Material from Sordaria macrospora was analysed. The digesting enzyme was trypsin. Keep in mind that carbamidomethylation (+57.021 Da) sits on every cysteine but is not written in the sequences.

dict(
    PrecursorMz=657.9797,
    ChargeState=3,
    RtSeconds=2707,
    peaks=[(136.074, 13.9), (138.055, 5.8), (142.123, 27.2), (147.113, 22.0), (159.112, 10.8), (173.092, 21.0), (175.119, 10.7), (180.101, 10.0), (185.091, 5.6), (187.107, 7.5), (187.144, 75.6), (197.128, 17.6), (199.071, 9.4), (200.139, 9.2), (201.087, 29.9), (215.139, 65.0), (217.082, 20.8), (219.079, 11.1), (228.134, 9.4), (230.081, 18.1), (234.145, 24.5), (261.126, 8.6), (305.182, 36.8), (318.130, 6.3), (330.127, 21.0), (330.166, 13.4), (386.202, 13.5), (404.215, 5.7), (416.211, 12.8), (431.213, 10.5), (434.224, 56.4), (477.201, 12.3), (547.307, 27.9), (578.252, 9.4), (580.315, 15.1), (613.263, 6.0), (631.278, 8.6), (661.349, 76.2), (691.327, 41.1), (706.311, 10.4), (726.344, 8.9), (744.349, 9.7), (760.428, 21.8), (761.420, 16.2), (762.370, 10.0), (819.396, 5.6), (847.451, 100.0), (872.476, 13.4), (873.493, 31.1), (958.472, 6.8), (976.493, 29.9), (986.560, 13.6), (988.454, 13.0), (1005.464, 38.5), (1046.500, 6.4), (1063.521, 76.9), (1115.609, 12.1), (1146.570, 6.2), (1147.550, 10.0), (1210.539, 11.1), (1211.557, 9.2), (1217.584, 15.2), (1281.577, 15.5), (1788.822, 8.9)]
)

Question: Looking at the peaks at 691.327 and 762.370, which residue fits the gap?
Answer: The peaks are 71.043 apart, matching alanine (A) with residue mass 71.037.

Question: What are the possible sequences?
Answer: {"ITTDLM[+15.9949]AM[+15.9949]SESVNIEASK": "99%"}

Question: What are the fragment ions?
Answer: 147.113 = y1, 234.145 = y2, 305.182 = y3, 434.224 = y4, 547.307 = y5, 661.349 = y6, 847.451 = y8, 976.493 = y9, 1063.521 = y10, 215.139 = b2, 431.213 = b4, 691.327 = b6, 762.370 = b7, 416.211 = y4-H2O, 1046.500 = y10-NH3, 1146.570 = y11-CH4SO, 706.311 = y13-NH3++, 197.128 = b2-H2O, 187.144 = a2, 159.112 = int(SV-CO), 173.092 = int(EA-CO), 187.107 = int(SV), 199.071 = int(TD-H2O), 200.139 = int(NI-CO), 201.087 = int(EA), 217.082 = int(TD), 219.079 = int(M[+15.9949]A), 228.134 = int(NI), 261.126 = int(LM[+15.9949]), 318.130 = int(TTD), 330.166 = int(TDL), 477.201 = int(TDLM[+15.9949])

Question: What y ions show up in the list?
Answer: y1, y2, y3, y4, y5, y6, y8, y9 and y10.

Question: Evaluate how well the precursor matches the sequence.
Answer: m/z calculated: 657.9798. Resulting error: -0.2 ppm.

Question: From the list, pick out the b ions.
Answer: b2, b4, b6 and b7.

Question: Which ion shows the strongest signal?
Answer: The signal at m/z 847.451 is annotated y8: the last 8 residues (SVNIEASK), charge 1+.